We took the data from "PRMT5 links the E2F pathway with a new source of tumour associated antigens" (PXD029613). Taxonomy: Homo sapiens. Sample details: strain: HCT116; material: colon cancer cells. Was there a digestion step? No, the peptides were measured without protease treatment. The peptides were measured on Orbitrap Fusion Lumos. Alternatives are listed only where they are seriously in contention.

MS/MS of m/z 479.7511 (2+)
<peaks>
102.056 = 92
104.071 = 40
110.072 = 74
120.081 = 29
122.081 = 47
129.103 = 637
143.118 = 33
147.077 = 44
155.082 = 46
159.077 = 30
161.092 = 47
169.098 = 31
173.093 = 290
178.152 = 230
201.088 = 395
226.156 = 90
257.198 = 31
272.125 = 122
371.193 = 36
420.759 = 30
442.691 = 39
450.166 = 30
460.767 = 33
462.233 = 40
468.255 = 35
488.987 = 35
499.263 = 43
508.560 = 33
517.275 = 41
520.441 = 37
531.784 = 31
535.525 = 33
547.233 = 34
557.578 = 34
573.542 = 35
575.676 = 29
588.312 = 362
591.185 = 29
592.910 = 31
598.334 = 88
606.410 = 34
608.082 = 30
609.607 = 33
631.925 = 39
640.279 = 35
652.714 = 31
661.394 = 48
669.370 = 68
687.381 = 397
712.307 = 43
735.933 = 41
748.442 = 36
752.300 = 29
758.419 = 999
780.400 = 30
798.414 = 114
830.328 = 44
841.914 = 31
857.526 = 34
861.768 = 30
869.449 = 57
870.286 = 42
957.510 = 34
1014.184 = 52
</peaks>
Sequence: AEAVARAEAA (99%)
Modified residues: none
Formula: C39H67N13O15
Cleavages seen: 8 of 9
Species: Homo sapiens
Order not shown by the fragments: A1-E2
Annotated peaks:
<peaks>
102.056 = 92 <imm E>
104.071 = 40 <unassigned>
110.072 = 74 <unassigned>
120.081 = 29 <unassigned>
122.081 = 47 <unassigned>
129.103 = 637 <unassigned>
143.118 = 33 <unassigned>
147.077 = 44 <unassigned>
155.082 = 46 <unassigned>
159.077 = 30 <unassigned>
161.092 = 47 <y2>
169.098 = 31 <unassigned>
173.093 = 290 <a2>
178.152 = 230 <unassigned>
201.088 = 395 <b2>
226.156 = 90 <unassigned>
257.198 = 31 <unassigned>
272.125 = 122 <b3>
371.193 = 36 <b4>
420.759 = 30 <unassigned>
442.691 = 39 <unassigned>
450.166 = 30 <unassigned>
460.767 = 33 <unassigned>
462.233 = 40 <unassigned>
468.255 = 35 <unassigned>
488.987 = 35 <unassigned>
499.263 = 43 <y5-H2O>
508.560 = 33 <unassigned>
517.275 = 41 <y5>
520.441 = 37 <unassigned>
531.784 = 31 <unassigned>
535.525 = 33 <unassigned>
547.233 = 34 <unassigned>
557.578 = 34 <unassigned>
573.542 = 35 <unassigned>
575.676 = 29 <unassigned>
588.312 = 362 <y6>
591.185 = 29 <unassigned>
592.910 = 31 <unassigned>
598.334 = 88 <b6>
606.410 = 34 <unassigned>
608.082 = 30 <unassigned>
609.607 = 33 <unassigned>
631.925 = 39 <unassigned>
640.279 = 35 <unassigned>
652.714 = 31 <unassigned>
661.394 = 48 <unassigned>
669.370 = 68 <b7>
687.381 = 397 <y7>
712.307 = 43 <unassigned>
735.933 = 41 <unassigned>
748.442 = 36 <unassigned>
752.300 = 29 <unassigned>
758.419 = 999 <y8>
780.400 = 30 <b8-H2O>
798.414 = 114 <b8>
830.328 = 44 <unassigned>
841.914 = 31 <unassigned>
857.526 = 34 <unassigned>
861.768 = 30 <unassigned>
869.449 = 57 <b9>
870.286 = 42 <unassigned>
957.510 = 34 <unassigned>
1014.184 = 52 <unassigned>
</peaks>